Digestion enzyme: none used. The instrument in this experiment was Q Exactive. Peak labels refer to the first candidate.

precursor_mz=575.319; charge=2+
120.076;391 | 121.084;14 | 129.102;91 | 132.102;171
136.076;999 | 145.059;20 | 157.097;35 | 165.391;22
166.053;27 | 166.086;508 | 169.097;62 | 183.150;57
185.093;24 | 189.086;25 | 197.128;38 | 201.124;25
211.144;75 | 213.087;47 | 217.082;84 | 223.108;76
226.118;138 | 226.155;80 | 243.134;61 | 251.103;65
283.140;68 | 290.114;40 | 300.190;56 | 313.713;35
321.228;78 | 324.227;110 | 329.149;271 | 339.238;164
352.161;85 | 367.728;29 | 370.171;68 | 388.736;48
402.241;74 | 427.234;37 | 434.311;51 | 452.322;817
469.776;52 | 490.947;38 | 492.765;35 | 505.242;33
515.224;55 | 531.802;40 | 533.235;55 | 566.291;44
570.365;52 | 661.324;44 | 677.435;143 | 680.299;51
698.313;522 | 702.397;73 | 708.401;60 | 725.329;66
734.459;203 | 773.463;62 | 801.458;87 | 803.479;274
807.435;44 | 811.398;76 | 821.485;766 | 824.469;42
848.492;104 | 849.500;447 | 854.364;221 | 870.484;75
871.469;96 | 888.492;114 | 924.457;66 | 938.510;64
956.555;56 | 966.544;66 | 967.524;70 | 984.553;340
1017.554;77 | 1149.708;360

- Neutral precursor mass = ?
  1148.623 Da; that is (m/z − 1.00728) times 2.

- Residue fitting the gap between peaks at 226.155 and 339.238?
  Spacing 113.083 -> leucine or isoleucine (L/I), residue mass 113.084.

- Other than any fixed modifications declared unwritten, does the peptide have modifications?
  No, there is none to report.

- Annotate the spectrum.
  166.09: y1 +F; 329.15: y2 +Y; 698.31: y6; 811.40: y7 +I; 226.16: b2 +KP; 339.24: b3 +I; 452.32: b4 +I; 677.44: b6 +PQ; 734.46: b7 +G; 367.73: b7²⁺; 821.49: b8 +S; 984.55: b9 +Y; 680.30: y6-H2O; 321.23: b3-H2O; 434.31: b4-H2O; 803.48: b8-H2O; 402.24: b8-H2O²⁺; 966.54: b9-H2O; 967.52: b9-NH3; 956.56: a9; 145.06: internal-GS; 183.15: internal-PI-CO; 211.14: internal-PI; 223.11: internal-SY-CO; 226.12: internal-PQ; 251.10: internal-SY; 283.14: internal-PQG; 324.23: internal-PII; 370.17: internal-PQGS; 533.24: internal-PQGSY; 136.08: imm Y

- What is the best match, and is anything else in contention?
  KPIIPQGSYF
Probability: 99%
Other possibilities: none found

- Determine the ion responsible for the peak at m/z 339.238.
  m/z 339.238 is labelled b3, which refers to the first 3 residues (KPI), charge 1+.

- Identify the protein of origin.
  Kynurenine--oxoglutarate transaminase 1 (KYAT1, Q16773), residues 330 to 339.

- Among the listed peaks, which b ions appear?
  b2, b3, b4, b6, b7, b8 and b9.